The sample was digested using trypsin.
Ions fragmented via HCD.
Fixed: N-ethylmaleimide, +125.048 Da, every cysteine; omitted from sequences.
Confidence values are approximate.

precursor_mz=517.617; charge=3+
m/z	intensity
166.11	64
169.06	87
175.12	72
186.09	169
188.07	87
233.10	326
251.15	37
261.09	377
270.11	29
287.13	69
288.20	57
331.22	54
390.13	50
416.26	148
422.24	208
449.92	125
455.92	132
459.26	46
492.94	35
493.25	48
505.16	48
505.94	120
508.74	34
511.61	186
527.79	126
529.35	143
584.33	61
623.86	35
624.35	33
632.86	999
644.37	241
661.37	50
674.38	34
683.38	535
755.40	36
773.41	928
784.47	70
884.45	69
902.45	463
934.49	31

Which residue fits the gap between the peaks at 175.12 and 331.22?
It works out to 156.10, which fits arginine (R) (residue mass 156.10).

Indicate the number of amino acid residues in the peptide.
Residues: 14.

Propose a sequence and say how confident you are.
1) GQTPLHLASSLDRR 0.99

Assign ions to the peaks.
y2^2+ 166.11, b2-NH3 169.06, y1 175.12, b2 186.09, internal LH 251.15, b3-NH3 270.11, b3 287.13, y2 331.22, y11^3+ 422.24, y12^3+ 455.92, y8^2+ 459.26, precursor-H2O^3+ 511.61, y9^2+ 527.79, y10^2+ 584.33, y11-H2O^2+ 623.86, y11-NH3^2+ 624.35, y11^2+ 632.86, y12-H2O^2+ 674.38, y12^2+ 683.38